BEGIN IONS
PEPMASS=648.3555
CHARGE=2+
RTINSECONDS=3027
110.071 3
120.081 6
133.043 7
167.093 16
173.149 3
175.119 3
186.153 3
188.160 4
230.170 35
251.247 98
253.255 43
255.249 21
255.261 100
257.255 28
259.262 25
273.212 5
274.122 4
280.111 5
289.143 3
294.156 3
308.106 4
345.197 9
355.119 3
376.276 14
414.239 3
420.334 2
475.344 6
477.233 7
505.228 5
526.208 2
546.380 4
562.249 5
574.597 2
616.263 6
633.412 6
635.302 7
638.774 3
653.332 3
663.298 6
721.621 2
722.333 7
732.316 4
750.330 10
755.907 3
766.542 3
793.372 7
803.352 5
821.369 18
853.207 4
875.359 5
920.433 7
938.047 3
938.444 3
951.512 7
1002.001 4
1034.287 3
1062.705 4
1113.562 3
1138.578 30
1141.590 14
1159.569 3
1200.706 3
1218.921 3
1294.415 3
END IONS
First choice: (+229.16)-DC(+57.02)GTSAVK(+229.16)
How sure: confident, 99%
Modified residues: a TMT 6/10/11-plex tag on the N-terminus, carbamidomethylation on C2 and a TMT 6/10/11-plex tag on K8; Elemental formula: C48[13C]8H96N12[15N]2O18S; Calculated monoisotopic mass: 1294.6957 Da; Intensity explained: 26%; Organism: Mytilus galloprovincialis; Measured neutral mass: 1294.696 Da
Peaks accounted for:
230.170  cleaved tag
821.369  b6
376.276  y1
750.330  b5
345.197  b1
793.372  a6
722.333  a5
951.512  y7
133.043  immonium C(cam)
920.433  b7
477.233  a2
635.302  a4
475.344  y2
633.412  y4
663.298  b4
562.249  b3
803.352  b6-H2O
505.228  b2
546.380  y3
732.316  b5-H2O

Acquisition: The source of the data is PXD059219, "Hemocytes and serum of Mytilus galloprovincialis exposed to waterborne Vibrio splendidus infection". The sample was prepared from Mytilus galloprovincialis. Sample conditions: run type: fraction series; material: hemocytes; tmt mix: 5 control and 5 Vibrio splendidus infected pools; fraction: high pH fraction 4. Protease used: trypsin. Recorded on LTQ Orbitrap Elite.